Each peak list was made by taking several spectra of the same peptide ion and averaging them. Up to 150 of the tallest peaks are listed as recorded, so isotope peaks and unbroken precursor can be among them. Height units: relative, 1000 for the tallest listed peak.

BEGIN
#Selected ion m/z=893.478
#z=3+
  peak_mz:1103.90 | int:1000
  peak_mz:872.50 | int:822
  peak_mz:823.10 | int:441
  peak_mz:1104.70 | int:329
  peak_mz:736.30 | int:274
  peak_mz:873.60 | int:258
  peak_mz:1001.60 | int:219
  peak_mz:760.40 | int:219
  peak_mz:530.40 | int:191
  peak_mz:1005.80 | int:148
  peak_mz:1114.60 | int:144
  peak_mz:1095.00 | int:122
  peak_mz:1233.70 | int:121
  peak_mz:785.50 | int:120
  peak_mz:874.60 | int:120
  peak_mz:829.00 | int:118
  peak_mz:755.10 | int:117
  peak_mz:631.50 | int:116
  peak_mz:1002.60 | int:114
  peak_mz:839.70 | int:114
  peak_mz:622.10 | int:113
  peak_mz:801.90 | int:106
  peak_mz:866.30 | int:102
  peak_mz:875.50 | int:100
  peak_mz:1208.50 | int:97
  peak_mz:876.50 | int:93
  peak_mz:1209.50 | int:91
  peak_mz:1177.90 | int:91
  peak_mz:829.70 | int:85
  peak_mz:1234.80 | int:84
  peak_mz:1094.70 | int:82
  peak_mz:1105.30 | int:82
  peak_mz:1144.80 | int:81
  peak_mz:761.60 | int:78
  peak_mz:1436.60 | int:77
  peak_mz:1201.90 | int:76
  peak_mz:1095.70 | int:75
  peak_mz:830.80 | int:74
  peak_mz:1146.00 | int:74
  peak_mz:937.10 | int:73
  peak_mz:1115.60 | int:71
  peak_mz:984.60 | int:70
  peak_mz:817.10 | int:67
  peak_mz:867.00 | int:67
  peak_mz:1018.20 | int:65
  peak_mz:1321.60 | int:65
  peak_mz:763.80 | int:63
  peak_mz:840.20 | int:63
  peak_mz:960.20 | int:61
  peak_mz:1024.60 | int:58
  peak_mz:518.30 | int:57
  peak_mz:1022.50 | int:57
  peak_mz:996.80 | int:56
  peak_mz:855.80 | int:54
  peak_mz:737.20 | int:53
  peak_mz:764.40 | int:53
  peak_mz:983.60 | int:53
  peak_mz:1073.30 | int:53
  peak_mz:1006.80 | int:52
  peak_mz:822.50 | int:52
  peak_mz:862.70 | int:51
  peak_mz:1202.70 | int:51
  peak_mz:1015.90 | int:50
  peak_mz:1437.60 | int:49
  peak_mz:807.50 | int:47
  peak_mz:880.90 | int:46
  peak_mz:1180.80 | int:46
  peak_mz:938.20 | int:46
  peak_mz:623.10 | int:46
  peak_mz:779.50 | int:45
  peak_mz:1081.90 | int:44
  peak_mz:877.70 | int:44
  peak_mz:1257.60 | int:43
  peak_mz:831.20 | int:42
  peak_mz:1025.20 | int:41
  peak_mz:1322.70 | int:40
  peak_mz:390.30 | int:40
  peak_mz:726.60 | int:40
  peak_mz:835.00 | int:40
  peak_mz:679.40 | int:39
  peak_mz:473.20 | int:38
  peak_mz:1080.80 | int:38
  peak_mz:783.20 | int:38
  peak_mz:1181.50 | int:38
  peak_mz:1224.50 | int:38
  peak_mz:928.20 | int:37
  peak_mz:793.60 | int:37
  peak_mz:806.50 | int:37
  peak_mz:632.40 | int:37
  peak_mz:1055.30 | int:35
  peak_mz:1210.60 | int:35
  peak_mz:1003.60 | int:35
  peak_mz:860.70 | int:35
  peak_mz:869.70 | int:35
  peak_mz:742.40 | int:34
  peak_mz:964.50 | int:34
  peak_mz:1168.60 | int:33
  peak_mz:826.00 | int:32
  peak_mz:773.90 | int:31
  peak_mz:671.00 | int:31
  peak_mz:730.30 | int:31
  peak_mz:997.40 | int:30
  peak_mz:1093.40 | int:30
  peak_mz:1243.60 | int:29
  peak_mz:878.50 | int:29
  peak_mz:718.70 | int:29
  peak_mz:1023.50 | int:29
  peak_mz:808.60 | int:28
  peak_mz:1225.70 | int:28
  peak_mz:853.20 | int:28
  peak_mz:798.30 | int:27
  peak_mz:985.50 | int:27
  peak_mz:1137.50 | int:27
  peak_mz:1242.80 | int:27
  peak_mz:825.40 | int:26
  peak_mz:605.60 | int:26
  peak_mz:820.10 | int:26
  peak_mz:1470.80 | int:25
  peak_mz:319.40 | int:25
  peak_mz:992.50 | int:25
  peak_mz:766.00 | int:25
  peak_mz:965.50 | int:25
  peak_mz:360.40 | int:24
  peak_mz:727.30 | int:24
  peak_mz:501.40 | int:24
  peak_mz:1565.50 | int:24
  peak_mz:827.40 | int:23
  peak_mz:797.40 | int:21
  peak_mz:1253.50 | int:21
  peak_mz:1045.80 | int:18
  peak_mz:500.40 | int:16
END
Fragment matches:
390.30,y4
518.30,y5 +Q
631.50,y6 +I
760.40,y7 +E
1001.60,y9 +QL
1114.60,y10 +I
1242.80,y11 +K
622.10,y11 2+
1470.80,y13 +ID
829.00,y15 2+ +AD
1005.80,y18 2+ +HTD
1103.90,y20 2+ +PV
1233.70,y22 2+ +LM(ox)
823.10,y22 3+
473.20,b4
806.50,b7 +PVH
1022.50,b9 +TD
1208.50,b11 +AD
1321.60,b12 +I
1436.60,b13 +D
839.70,b15 2+ +KI
1094.70,y20-H2O 2+
736.30,y13 2+ or y20 3+
632.40,y6 isotope
761.60,y7 isotope
1002.60,y9 isotope
1023.50,b9 isotope
1115.60,y10 isotope
1322.70,b12 isotope
1437.60,b13 isotope
Interpretation: IVLM(ox)PVHTDADIDKIQLEIQAGSR, probability 99%
Theoretical neutral mass: 2677.4109 Da; Explained intensity: 39%; Protein: Vitellogenin-2 (VTG2, P02845); Protein's organism: Gallus gallus

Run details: Sampled organism(s): Gallus gallus. Frag. method: CID. Low-resolution MS/MS; allow 0.5 m/z on fragment masses.